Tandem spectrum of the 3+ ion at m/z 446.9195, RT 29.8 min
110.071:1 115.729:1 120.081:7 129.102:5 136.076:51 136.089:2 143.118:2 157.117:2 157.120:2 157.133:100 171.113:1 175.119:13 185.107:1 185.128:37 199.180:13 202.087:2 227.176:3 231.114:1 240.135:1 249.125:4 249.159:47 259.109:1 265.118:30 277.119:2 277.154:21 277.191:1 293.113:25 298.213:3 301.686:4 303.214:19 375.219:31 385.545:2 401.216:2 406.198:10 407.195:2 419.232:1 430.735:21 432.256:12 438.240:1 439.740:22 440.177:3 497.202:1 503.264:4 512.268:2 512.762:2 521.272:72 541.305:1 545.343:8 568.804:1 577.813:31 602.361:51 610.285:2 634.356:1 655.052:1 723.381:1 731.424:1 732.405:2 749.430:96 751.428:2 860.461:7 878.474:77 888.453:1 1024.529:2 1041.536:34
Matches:
1. ALIYEFGLEKR, probability 99%
Calculated mass: 1337.7343 Da; Bonds covered: 10 of 10; Protein match: Sel1 domain protein repeat-containing protein (Amuc_2163, B2UPU2); Position in protein: 553-563; Protein's organism: Akkermansia muciniphila; Order not fixed by the main ion series: none
Matched peaks:
175.119 y(1)
303.214 y(2)
432.256 y(3)
545.343 y(4)
602.361 y(5)
301.686 y(5)(2+)
749.430 y(6)
375.219 y(6)(2+)
878.474 y(7)
439.740 y(7)(2+)
1041.536 y(8)
521.272 y(8)(2+)
577.813 y(9)(2+)
385.545 y(9)(3+)
634.356 y(10)(2+)
185.128 b(2)
298.213 b(3)
731.424 y(6)-H2O
732.405 y(6)-NH3
860.461 y(7)-H2O
430.735 y(7)-H2O(2+)
512.268 y(8)-H2O(2+)
512.762 y(8)-NH3(2+)
568.804 y(9)-H2O(2+)
157.133 a(2)
143.118 int GL-CO
171.113 int GL
199.180 int LI-CO
227.176 int LI
249.125 int EF-CO
249.159 int IY-CO
259.109 int EF-H2O
265.118 int YE-CO
277.119 int EF
277.154 int IY
293.113 int YE
406.198 int IYE
497.202 int YEFG
120.081 imm. F
136.076 imm. Y

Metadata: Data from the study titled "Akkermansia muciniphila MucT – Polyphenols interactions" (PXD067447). This sample is of Akkermansia muciniphila ATCC BAA-835 origin. Recorded for this sample: strain: MucT (ATCC BAA-835); material: cells; medium: basal medium; treatment: vehicle control; time: 21 h. Proteolysis was carried out with trypsin. Instrument used: Orbitrap Exploris 480. Fragmentation used: HCD.